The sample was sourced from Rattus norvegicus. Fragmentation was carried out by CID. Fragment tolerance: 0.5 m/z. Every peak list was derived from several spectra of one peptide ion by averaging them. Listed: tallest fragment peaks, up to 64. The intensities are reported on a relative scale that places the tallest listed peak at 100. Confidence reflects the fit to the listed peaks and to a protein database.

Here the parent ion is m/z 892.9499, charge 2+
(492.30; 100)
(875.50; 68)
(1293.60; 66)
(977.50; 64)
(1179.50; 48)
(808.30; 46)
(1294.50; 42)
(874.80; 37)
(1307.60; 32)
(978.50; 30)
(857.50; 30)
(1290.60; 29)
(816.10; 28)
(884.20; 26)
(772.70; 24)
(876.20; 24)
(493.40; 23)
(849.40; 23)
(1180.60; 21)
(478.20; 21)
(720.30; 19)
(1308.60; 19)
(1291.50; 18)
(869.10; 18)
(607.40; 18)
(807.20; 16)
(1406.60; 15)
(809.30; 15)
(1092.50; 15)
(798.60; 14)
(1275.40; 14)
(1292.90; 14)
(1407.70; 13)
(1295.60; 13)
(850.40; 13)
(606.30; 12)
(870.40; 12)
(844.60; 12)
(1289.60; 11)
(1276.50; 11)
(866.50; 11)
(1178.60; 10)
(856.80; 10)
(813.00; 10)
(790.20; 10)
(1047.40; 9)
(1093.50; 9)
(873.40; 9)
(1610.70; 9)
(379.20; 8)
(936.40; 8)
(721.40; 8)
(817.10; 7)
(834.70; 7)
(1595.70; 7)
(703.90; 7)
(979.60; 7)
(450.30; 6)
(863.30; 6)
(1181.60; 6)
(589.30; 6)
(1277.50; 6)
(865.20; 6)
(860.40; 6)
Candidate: PGSHVQSDKEIDAFVR (firm)
Mods: none
Molecular formula: C77H121N23O26
Matched intensity: 68%
Bonds covered: 12 of 15
Protein: Choline dehydrogenase, mitochondrial (Chdh, Q6UPE0)
Protein positions: 493-508
Organism: Rattus norvegicus
Peak labels: 492.30: y4 | 607.40: y5 | 720.30: y6 | 849.40: y7 | 977.50: y8 | 1092.50: y9 | 1179.50: y10 | 1307.60: y11 | 1406.60: y12 | 703.90: y12 2+ | 816.10: y14 2+ | 844.60: y15 2+ | 379.20: b4 | 478.20: b5 | 606.30: b6 | 808.30: b8 | 936.40: b9 | 1178.60: b11 | 1293.60: b12 | 1610.70: b15 | 1289.60: y11-H2O | 1290.60: y11-NH3 | 1047.40: b10-H2O | 450.30: a5 | 884.20: parent-H2O 2+ | 493.40: y4 M+1 | 721.40: y6 M+1 | 809.30: b8 M+1 | 850.40: y7 M+1 | 978.50: y8 M+1 | 1093.50: y9 M+1 | 1180.60: y10 M+1 | 1291.50: y11-NH3 M+1 | 1294.50: b12 M+1 | 1308.60: y11 M+1 | 1407.70: y12 M+1